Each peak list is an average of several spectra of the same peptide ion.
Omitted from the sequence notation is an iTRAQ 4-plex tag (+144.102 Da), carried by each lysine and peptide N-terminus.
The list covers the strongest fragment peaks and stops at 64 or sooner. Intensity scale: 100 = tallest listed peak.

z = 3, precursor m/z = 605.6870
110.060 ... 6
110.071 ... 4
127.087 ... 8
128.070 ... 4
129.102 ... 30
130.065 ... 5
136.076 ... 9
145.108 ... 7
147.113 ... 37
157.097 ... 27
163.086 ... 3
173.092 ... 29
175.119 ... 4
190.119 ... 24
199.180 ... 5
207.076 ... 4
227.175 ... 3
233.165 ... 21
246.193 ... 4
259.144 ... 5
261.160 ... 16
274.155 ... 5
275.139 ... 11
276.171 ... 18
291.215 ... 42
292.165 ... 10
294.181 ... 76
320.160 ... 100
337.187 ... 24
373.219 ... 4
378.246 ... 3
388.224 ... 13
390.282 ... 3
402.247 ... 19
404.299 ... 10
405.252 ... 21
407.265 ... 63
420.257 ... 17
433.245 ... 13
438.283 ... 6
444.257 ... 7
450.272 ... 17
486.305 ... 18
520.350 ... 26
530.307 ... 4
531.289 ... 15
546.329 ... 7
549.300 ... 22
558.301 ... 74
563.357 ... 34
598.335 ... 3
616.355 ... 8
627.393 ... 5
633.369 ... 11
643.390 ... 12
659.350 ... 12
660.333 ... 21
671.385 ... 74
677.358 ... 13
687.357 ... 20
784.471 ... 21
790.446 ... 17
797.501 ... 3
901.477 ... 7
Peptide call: DIANLILQLQEEK
Posterior probability: 0.99
Chemical formula: C75[13C]6H139N19[15N]2O25
Calculated monoisotopic mass: 1814.0393 Da
Share of listed intensity explained: 33%
Order not fixed by the main ion series: D1-I2, L7-Q8
Ion assignments: y1 (291.215), y2 (420.257), y3 (549.300), y4 (677.358), y5 (790.446), b2 (373.219), b3 (444.257), b4 (558.301), b5 (671.385), b6 (784.471), y2-H2O (402.247), y3-H2O (531.289), y4-H2O (659.350), y4-NH3 (660.333), y6-NH3 (901.477), a4 (530.307), a5 (643.390), cleaved tag (145.108)

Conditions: organism=Plasmodium falciparum. How were the ions fragmented? By HCD.